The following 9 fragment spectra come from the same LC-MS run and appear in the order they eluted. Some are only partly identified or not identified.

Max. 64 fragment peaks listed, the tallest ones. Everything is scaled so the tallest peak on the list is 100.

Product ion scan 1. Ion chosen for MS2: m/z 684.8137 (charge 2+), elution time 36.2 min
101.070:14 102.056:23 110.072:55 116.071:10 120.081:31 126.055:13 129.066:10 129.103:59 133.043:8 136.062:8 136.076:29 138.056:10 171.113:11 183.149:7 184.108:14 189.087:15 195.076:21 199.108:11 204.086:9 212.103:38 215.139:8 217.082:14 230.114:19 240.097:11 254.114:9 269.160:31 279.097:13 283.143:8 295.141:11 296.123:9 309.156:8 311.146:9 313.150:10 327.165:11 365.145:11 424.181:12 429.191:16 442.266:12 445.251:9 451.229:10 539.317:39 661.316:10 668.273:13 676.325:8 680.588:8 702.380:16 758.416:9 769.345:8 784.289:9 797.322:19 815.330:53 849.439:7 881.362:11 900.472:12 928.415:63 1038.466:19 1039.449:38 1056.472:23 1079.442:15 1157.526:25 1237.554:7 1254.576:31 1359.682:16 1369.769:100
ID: NPTQLEEQC(cam)HI
Confidence: 0.99
Alternative assignments: none
Source protein: Beta-lactoglobulin (LGB, P02754)
Residues: 168-178
Annotated peaks: 101.070 (imm Q); 102.056 (imm E); 110.072 (imm H); 133.043 (imm C(cam)); 171.113 (PT-CO internal); 184.108 (a2); 195.076 (b2-NH3); 199.108 (PT internal); 212.103 (b2); 230.114 (TQ internal); 269.160 (y2); 295.141 (b3-H2O); 296.123 (b3-NH3); 309.156 (PTQ-H2O internal); 313.150 (b3); 327.165 (PTQ internal); 424.181 (b4-NH3); 429.191 (y3); 668.273 (y5-H2O); 797.322 (y6-H2O); 815.330 (y6); 928.415 (y7); 1038.466 (y8-H2O); 1039.449 (y8-NH3); 1056.472 (y8); 1157.526 (y9); 1237.554 (y10-NH3); 1254.576 (y10)

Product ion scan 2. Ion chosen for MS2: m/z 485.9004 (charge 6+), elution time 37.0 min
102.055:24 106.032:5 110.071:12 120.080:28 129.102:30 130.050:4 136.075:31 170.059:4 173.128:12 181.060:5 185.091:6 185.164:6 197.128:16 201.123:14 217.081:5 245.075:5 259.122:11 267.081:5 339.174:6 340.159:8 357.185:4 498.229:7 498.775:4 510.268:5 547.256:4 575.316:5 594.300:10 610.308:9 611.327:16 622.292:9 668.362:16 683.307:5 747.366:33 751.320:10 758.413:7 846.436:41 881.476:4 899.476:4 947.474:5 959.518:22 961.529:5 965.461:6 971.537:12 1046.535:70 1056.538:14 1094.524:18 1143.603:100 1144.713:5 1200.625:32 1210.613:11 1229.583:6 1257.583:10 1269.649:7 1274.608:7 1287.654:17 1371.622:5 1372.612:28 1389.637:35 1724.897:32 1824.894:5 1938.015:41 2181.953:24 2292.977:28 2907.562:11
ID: unidentified

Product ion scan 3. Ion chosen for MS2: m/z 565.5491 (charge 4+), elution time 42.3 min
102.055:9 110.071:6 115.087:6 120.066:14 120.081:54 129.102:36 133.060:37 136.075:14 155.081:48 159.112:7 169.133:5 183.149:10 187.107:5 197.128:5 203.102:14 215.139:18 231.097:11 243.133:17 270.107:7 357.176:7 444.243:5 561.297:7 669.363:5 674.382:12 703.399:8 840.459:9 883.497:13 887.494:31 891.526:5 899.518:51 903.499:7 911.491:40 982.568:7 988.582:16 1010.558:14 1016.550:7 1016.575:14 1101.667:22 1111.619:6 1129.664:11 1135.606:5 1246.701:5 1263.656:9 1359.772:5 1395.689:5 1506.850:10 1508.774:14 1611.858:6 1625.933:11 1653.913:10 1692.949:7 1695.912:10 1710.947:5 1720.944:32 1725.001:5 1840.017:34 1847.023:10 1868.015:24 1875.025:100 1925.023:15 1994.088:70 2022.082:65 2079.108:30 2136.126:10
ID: unknown

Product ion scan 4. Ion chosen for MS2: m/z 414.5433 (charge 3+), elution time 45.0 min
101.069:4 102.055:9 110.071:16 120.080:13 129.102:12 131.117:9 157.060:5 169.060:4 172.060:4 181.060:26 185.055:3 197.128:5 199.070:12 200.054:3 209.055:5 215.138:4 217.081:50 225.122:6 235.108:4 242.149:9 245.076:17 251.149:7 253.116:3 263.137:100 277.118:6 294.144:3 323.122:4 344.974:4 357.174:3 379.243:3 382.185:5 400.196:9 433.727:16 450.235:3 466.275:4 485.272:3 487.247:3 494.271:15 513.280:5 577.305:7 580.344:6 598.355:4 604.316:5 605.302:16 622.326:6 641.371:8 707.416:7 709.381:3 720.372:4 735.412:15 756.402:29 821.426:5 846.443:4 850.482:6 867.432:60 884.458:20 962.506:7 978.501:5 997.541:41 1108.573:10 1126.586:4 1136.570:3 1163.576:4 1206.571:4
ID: DELQDKIHPF
Confidence: 0.99
Alternative assignments: none
Source protein: Beta-casein (CSN2, P02666)
Residues: 58-67
Annotated peaks: 101.069 (imm Q); 102.055 (imm E); 110.071 (imm H); 120.080 (imm F); 217.081 (a2); 242.149 (LQ internal); 245.076 (b2); 251.149 (IH internal); 263.137 (y2); 357.174 (LQD internal); 379.243 (KIH internal); 382.185 (y3-H2O); 400.196 (y3); 433.727 (y7-H2O++); 485.272 (LQDK internal); 494.271 (DKIH internal); 513.280 (y4); 641.371 (y5); 756.402 (y6); 867.432 (y7-NH3); 884.458 (y7); 997.541 (y8); 1108.573 (y9-H2O); 1126.586 (y9)

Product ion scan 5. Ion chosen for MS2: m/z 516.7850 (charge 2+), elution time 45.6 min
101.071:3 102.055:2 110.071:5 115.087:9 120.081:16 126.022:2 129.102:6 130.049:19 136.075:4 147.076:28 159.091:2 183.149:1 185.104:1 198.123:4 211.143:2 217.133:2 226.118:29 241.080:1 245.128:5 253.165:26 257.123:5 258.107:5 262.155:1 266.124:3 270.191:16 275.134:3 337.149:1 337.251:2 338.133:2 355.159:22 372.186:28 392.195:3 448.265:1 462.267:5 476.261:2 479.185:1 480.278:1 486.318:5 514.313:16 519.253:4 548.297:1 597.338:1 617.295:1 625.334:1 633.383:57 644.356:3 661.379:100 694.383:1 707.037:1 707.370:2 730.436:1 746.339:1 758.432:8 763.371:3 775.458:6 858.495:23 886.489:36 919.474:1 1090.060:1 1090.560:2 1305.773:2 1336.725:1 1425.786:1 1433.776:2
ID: IRPFFPQQ
Confidence: 0.95
Alternative assignments: none
Source protein: Fibrinogen beta chain (Fgb, Q8K0E8)
Residues: 474-481
Annotated peaks: 101.071 (imm Q); 120.081 (imm F); 130.049 (y1-NH3); 147.076 (y1); 198.123 (PQ-CO internal); 217.133 (PF-CO internal); 226.118 (PQ internal); 245.128 (PF internal); 253.165 (b2-NH3); 257.123 (y2-H2O); 258.107 (y2-NH3); 270.191 (b2); 275.134 (y2); 355.159 (y3-NH3); 372.186 (y3); 392.195 (PFF internal); 486.318 (a4); 514.313 (b4); 519.253 (y4); 548.297 (RPFF internal); 633.383 (a5); 644.356 (b5-NH3); 661.379 (b5); 730.436 (a6); 758.432 (b6); 763.371 (y6); 858.495 (a7); 886.489 (b7); 919.474 (y7)

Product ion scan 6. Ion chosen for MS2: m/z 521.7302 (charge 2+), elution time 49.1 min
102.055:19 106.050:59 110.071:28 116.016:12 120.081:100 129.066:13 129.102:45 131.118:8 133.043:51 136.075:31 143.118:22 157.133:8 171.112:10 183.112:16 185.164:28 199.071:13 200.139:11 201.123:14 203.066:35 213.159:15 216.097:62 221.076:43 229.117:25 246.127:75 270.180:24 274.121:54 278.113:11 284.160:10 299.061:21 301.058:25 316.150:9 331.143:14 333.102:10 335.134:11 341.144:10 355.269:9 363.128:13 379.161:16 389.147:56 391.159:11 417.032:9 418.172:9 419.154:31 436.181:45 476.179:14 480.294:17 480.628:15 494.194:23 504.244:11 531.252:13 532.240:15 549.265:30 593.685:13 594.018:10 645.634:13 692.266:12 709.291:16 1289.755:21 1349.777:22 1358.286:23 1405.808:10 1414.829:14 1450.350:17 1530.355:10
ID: TNYGIC(cam)LDS
Confidence: 0.99
Alternative assignments: none
Source protein: Colipase (Clps, Q9CQC2)
Residues: 100-108
Annotated peaks: 106.050 (y1); 133.043 (imm C(cam)); 136.075 (imm Y); 199.071 (b2-NH3); 203.066 (y2-H2O); 216.097 (b2); 221.076 (y2); 316.150 (y3-H2O); 331.143 (GIC(cam) internal); 335.134 (NYG internal); 379.161 (b3); 389.147 (C(cam)LD internal); 418.172 (b4-H2O); 419.154 (b4-NH3); 436.181 (b4); 476.179 (y4-H2O); 494.194 (y4); 531.252 (b5-H2O); 532.240 (b5-NH3); 549.265 (b5); 692.266 (b6-NH3); 709.291 (b6)

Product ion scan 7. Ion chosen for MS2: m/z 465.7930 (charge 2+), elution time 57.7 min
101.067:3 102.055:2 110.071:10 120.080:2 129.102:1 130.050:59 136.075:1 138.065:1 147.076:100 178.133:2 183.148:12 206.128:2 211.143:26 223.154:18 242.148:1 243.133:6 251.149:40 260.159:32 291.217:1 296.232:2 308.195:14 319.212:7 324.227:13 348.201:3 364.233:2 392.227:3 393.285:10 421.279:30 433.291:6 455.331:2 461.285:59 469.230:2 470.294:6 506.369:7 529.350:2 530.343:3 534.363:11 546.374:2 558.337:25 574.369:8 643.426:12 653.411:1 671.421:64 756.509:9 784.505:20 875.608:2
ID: HLPLPLLQ
Confidence: 0.95
Alternative assignments: none
Source protein: Beta-casein (CSN2, P02666)
Residues: 149-156
Annotated peaks: 110.071 (imm H); 130.050 (y1-NH3); 147.076 (y1); 183.148 (LP-CO internal); 211.143 (LP internal); 223.154 (a2); 242.148 (y2-H2O); 243.133 (y2-NH3); 251.149 (b2); 260.159 (y2); 308.195 (PLP internal); 324.227 (LPL internal); 348.201 (b3); 421.279 (LPLP internal); 433.291 (a4); 461.285 (b4); 470.294 (y4); 530.343 (a5); 534.363 (PLPLL internal); 558.337 (b5); 643.426 (a6); 653.411 (b6-H2O); 671.421 (b6); 756.509 (a7); 784.505 (b7)

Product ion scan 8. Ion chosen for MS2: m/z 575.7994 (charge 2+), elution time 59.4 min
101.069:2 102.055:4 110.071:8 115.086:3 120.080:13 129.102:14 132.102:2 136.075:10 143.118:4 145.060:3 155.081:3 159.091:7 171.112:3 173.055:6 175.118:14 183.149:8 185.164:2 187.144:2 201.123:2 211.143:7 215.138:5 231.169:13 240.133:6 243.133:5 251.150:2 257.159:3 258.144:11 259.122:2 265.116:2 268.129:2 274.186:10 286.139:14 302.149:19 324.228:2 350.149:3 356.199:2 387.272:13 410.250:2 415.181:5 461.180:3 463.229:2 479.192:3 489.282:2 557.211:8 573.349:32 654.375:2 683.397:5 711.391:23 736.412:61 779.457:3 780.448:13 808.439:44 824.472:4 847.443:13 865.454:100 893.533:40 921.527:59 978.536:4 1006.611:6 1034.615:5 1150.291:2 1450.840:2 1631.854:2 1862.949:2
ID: DGIEYWIVR
Confidence: 0.99
Alternative assignments: none
Source protein: Cathepsin Z (Ctsz, Q9WUU7)
Residues: 255-263
Annotated peaks: 102.055 (imm E); 136.075 (imm Y); 143.118 (GI-CO internal); 145.060 (a2); 159.091 (imm W); 171.112 (GI internal); 173.055 (b2); 175.118 (y1); 215.138 (IE-CO internal); 243.133 (IE internal); 257.159 (y2-NH3); 258.144 (a3); 268.129 (b3-H2O); 274.186 (y2); 286.139 (b3); 350.149 (YW internal); 387.272 (y3); 415.181 (b4); 461.180 (EYW-H2O internal); 463.229 (YWI internal); 479.192 (EYW internal); 573.349 (y4); 736.412 (y5); 847.443 (y6-H2O); 865.454 (y6); 978.536 (y7)

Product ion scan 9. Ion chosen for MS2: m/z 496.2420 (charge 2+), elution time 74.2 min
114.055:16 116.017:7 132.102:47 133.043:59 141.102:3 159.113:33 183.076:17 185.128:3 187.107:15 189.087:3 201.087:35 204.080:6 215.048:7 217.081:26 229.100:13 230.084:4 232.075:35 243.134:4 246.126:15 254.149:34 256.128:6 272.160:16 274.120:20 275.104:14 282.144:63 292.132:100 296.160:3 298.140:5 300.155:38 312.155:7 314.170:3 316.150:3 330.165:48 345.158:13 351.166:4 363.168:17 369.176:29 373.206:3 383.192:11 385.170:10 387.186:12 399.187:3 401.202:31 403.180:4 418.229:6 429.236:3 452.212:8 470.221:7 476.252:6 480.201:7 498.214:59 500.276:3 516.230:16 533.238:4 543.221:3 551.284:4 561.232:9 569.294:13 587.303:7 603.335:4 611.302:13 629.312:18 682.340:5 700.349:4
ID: (ac)-ASVSELAC(cam)I
Confidence: 0.99
Alternative assignments: none
Source protein: Large ribosomal subunit protein P1 (Rplp1, P47955)
Residues: 2-10
Annotated peaks: 114.055 (b1); 132.102 (y1); 133.043 (imm C(cam)); 159.113 (SV-CO internal); 183.076 (b2-H2O); 185.128 (LA internal); 187.107 (SV internal); 189.087 (SE-CO internal); 201.087 (b2); 204.080 (AC(cam)-CO internal); 217.081 (SE internal); 232.075 (AC(cam) internal); 243.134 (EL internal); 272.160 (a3); 274.120 (y2-H2O); 282.144 (b3-H2O); 292.132 (y2); 296.160 (ELA-H2O internal); 298.140 (VSE-H2O internal); 300.155 (b3); 312.155 (SEL-H2O internal); 314.170 (ELA internal); 316.150 (VSE internal); 330.165 (SEL internal); 345.158 (y3-H2O); 363.168 (y3); 369.176 (b4-H2O); 387.186 (b4); 401.202 (SELA internal); 403.180 (SVSE internal); 429.236 (VSEL internal); 476.252 (y4); 498.214 (b5-H2O); 516.230 (b5); 611.302 (b6-H2O); 629.312 (b6); 682.340 (b7-H2O); 700.349 (b7)

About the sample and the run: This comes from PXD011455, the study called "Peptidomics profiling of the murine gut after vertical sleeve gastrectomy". Sample from Mus musculus. Tissue homogenised in 6M guanidine HCl, proteins precipitated with 80% acetonitrile, HLB micro-elution SPE, reduction and alkylation; nano and normal flow LC-MS/MS on Ultimate 3000 with Q Exactive Plus, data-dependent acquisition, intact peptide search. Sample conditions: extract: 80% acetonitrile supernatant, HLB solid phase extraction, reduced and alkylated peptides. Sample preparation did not include digestion with a protease.